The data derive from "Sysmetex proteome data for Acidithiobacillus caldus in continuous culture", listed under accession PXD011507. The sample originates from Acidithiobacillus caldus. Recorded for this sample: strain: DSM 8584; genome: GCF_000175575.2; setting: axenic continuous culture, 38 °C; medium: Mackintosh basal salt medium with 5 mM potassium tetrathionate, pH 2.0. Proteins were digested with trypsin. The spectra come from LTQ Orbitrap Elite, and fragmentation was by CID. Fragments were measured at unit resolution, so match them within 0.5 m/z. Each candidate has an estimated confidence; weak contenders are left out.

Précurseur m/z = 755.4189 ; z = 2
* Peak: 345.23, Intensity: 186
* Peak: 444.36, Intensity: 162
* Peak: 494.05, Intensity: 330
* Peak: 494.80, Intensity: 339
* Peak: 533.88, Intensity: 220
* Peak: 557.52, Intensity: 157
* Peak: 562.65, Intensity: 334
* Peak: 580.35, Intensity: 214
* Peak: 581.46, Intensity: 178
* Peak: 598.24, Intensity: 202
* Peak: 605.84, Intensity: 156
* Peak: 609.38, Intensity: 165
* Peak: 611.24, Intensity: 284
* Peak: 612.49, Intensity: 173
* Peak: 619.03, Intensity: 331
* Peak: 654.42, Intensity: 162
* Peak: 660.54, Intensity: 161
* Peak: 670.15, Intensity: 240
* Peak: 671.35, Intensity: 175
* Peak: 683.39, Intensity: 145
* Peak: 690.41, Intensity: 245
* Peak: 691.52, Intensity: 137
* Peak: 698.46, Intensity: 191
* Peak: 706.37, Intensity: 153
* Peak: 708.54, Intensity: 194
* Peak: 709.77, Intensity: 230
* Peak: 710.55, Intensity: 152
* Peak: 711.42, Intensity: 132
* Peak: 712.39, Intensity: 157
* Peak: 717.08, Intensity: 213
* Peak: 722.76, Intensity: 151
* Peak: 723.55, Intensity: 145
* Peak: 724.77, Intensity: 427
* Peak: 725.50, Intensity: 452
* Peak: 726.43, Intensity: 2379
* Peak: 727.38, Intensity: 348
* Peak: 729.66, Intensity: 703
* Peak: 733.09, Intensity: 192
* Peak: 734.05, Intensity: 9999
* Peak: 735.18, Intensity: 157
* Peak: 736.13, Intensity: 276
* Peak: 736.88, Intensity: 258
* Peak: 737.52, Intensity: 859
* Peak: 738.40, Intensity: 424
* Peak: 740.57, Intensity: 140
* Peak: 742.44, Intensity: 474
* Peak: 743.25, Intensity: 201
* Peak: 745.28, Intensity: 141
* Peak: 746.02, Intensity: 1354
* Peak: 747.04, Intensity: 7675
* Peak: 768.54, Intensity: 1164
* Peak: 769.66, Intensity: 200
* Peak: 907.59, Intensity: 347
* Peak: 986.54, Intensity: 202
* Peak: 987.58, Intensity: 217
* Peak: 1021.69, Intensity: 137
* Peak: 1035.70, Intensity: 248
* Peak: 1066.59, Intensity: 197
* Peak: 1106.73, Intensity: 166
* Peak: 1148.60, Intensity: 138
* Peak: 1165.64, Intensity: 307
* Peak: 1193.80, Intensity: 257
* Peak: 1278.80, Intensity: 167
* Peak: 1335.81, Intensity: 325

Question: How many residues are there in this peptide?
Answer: A total of 14 residues.

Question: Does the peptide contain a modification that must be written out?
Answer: Yes, as follows: carbamylation on the N-terminus.

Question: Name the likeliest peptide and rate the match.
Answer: [+43.0058]-AGQSAQRPNLVLGR (fairly high)

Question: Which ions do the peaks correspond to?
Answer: y10(2+) 562.65, y12(2+) 670.15, b7-17 725.50, b7 742.44, b7 iso1 743.25, parent-18(2+) 746.02, y7 768.54, y7 iso1 769.66, y8-17 907.59, y9-17 1035.70, b11 1165.64, y11-17 1193.80, b13 1335.81